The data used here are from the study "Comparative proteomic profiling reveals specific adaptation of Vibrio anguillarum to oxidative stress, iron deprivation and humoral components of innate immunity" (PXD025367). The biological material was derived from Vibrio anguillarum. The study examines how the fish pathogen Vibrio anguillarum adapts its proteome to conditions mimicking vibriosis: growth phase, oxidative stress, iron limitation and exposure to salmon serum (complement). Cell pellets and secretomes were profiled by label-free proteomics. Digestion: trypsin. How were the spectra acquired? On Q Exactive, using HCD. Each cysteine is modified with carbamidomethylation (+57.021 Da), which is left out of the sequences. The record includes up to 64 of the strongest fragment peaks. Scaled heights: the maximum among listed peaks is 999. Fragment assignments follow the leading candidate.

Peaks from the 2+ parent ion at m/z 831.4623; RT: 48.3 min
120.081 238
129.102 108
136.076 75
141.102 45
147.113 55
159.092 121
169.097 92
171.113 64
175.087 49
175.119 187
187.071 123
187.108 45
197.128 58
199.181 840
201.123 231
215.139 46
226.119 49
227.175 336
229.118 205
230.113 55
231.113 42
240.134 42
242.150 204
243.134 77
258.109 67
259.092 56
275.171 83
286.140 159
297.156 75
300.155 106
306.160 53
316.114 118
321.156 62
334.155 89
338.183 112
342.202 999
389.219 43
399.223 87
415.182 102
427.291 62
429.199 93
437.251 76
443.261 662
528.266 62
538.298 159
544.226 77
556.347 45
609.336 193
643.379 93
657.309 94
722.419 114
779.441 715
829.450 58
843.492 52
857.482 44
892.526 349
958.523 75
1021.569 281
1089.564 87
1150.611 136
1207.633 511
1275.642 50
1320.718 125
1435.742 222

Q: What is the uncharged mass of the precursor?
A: 1660.910 Da, where the mass equals 2 times (m/z − 1.00728).

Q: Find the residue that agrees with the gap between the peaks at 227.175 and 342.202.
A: The peaks are 115.027 apart, matching aspartate (D) with residue mass 115.027.

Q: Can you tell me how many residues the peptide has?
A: The peptide has 15 residues.

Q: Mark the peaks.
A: b3 342.202, a2 199.181, y7 779.441, y11 1207.633, y8 892.526, b2 227.175, y9 1021.569, int(TV) 201.123, y13 1435.742, int(ID) 229.118, y5 609.336, y1 175.119, int(DLG) 286.140, y4 538.298, y10 1150.611, y12 1320.718, int(GE) 187.071, int(GEE) 316.114, y6 722.419, y2 338.183, int(LGE) 300.155, int(DLGE) 415.182, int(LGEE) 429.199, int(IDLG) 399.223, int(EI) 243.134, y3 437.251, Y immonium 136.076, int(LG) 171.113, y2-17 321.156, int(EE) 259.092, int(EI-28) 215.139

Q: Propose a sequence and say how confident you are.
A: LIDLGEEIGLATVYR
Confidence: very high
Probably mixed in: GAIFWMDSISIPAGAK (2+, m/z 832.43): y1 147.113, b3 242.150, y3 275.171, b4 389.219, y5 443.261, y6 556.347, y7 643.379, y9 843.492, y10 958.523, y11 1089.564, y12 1275.642